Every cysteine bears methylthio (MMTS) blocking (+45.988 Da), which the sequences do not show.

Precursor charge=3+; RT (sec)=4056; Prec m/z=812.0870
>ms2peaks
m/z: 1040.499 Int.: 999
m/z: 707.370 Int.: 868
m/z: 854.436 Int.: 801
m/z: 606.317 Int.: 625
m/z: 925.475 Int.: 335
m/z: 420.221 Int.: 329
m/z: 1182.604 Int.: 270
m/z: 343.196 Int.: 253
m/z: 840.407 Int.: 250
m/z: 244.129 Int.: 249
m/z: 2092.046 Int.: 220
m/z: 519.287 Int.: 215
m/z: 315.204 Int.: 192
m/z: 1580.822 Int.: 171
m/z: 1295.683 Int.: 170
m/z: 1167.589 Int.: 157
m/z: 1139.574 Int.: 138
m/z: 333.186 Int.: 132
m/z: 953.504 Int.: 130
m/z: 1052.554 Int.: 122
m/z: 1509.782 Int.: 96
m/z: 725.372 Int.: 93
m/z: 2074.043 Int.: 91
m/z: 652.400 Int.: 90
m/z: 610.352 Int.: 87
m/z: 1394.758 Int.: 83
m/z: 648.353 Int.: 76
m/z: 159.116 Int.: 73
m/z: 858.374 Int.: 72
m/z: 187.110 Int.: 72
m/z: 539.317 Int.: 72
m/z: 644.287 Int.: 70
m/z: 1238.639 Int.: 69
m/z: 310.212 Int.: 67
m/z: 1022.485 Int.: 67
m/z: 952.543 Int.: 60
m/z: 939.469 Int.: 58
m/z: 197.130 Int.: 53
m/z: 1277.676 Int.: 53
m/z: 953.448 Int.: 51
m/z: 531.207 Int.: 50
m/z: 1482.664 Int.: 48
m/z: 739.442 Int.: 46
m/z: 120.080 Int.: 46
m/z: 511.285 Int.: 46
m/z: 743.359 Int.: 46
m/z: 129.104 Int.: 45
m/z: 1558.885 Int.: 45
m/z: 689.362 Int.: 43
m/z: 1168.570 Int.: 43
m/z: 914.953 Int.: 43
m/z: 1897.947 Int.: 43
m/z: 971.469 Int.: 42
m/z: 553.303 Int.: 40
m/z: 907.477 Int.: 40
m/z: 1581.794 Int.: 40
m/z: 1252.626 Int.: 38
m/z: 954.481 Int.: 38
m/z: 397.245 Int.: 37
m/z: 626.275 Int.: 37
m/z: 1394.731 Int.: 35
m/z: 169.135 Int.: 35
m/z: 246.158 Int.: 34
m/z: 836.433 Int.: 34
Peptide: SVGVPVLSNVDDLVDAFTSVSSAR
Estimated confidence: 99%
Calculated monoisotopic mass: 2433.2387 Da | Mass error: +0.2 ppm | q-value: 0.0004 | Protein's organism: Trypanosoma brucei | Order not fixed by the main ion series: S1-V2, P5-V6, A23-R24
Fragment annotation: 1040.499 (y10) | 707.370 (y7) | 854.436 (y8) | 606.317 (y6) | 925.475 (y9) | 420.221 (y4) | 1182.604 (b12) | 343.196 (b4) | 244.129 (b3) | 2092.046 (y20) | 519.287 (y5) | 315.204 (a4) | 1580.822 (b16) | 1295.683 (b13) | 1139.574 (y11) | 333.186 (y3) | 1509.782 (b15) | 2074.043 (y20-H2O) | 652.400 (b7) | 610.352 (PVLSNV internal) | 1394.758 (b14) | 159.116 (a2) | 187.110 (b2) | 539.317 (b6) | 310.212 (PVL internal) | 1022.485 (y10-H2O) | 952.543 (b10) | 939.469 (y18-H2O^2+) | 197.130 (VP internal) | 1277.676 (b13-H2O) | 739.442 (b8) | 120.080 (Imm-F) | 511.285 (PVLSN internal) | 689.362 (y7-H2O) | 1897.947 (b19-H2O) | 907.477 (y9-H2O) | 1581.794 (y15) | 1252.626 (y12) | 397.245 (PVLS internal) | 169.135 (VP-CO internal) | 246.158 (y2) | 836.433 (b9-NH3)

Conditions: The sample material stems from Trypanosoma brucei. Sample details: genotype: PIH1D1 RNAi knockdown. Protease: trypsin. What were the spectra measured on? TripleTOF 5600.